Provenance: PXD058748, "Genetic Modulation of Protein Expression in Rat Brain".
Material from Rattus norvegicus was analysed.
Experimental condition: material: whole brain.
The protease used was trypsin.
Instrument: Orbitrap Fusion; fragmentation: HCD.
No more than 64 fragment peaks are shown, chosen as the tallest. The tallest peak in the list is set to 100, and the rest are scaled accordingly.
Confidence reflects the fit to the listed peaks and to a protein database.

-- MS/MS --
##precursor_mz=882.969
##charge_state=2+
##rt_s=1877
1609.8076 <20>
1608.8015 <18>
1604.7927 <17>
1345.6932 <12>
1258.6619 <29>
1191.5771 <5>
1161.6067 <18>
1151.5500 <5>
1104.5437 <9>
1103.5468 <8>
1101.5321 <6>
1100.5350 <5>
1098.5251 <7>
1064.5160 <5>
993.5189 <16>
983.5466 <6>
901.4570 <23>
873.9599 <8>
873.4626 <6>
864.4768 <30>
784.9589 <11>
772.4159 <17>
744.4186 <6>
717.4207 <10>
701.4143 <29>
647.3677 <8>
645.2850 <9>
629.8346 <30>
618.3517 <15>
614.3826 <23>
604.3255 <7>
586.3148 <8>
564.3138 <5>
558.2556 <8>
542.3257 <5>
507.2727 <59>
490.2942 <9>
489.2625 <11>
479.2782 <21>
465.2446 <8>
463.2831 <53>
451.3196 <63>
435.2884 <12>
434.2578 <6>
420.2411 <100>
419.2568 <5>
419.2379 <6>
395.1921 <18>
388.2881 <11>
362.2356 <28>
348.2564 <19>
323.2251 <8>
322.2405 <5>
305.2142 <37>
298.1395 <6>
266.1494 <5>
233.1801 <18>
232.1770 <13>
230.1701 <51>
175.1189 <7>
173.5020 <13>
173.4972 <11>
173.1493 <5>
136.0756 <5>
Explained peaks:
420.2411,b_1
451.3196,y_1
507.2727,b_2
305.2142,cleaved tag
629.8346,y_8^2+
864.4768,y_4
701.4143,y_3
1258.6619,y_8
614.3826,y_2
901.4570,b_6
479.2782,a_2
1161.6067,y_7
395.1921,int PPAE
772.4159,b_5
993.5189,y_5
1345.6932,y_9
489.2625,b_2-H2O
645.2850,int PPAEYS
558.2556,int PPAEY
586.3148,b_3-H2O
873.9599,precursor-H2O^2+
604.3255,b_3
298.1395,int PAE
873.4626,a_6
744.4186,a_5
1151.5500,b_8
266.1494,int PPA
1064.5160,b_7
136.0756,imm Y
Hits:
1. [TMTpro]-DSPPAEYSYK[TMTpro] (near certain, 99%)
Chemical formula: C68[13C]14H123N13[15N]4O25 | Calculated mass: 1763.9227 Da | Bonds covered: 8 of 9 | Protein: Choline/ethanolamine transporter FLVCR1 (Flvcr1, M0RB11) | Position in protein: 327-336 | Observed mass: 1763.923 Da